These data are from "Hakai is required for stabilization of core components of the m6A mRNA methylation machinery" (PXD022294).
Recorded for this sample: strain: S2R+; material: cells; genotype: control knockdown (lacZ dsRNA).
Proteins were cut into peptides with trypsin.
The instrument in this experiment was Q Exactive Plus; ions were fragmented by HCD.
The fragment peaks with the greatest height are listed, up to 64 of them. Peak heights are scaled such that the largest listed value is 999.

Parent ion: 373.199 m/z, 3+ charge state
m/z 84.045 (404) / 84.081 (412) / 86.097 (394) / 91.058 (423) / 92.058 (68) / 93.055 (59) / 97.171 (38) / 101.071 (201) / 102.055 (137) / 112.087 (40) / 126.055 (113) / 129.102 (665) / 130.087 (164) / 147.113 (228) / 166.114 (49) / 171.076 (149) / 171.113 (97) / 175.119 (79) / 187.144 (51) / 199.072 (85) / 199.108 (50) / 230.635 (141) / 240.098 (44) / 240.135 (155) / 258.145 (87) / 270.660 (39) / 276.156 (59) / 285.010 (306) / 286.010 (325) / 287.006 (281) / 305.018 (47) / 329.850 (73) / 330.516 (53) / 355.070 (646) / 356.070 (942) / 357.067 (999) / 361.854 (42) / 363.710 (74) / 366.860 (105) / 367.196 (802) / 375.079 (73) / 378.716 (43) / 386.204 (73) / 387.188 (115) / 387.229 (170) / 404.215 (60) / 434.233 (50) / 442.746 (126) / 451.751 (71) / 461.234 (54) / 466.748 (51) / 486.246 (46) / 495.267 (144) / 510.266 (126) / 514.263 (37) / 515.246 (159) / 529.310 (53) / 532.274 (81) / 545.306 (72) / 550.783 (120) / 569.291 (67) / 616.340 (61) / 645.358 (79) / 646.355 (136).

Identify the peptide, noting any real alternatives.
QSEKLQQEK [confident]

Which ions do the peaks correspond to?
y1 147.113, y2 276.156, y3 404.215, y4 532.274, y5 645.358, y6++ 387.229, y7++ 451.751, y8++ 495.267, y8+++ 330.516, b8++ 486.246, y1-H2O 129.102, y1-NH3 130.087, y2-H2O 258.145, y3-H2O 386.204, y3-NH3 387.188, y4-H2O 514.263, y4-NH3 515.246, y6-NH3++ 378.716, y7-H2O++ 442.746, b2-NH3 199.072, b5-NH3 569.291, a1 101.071, parent-H2O+++ 367.196, imm E-H2O 84.045, imm K-NH3 84.081, imm L/I 86.097, imm E 102.055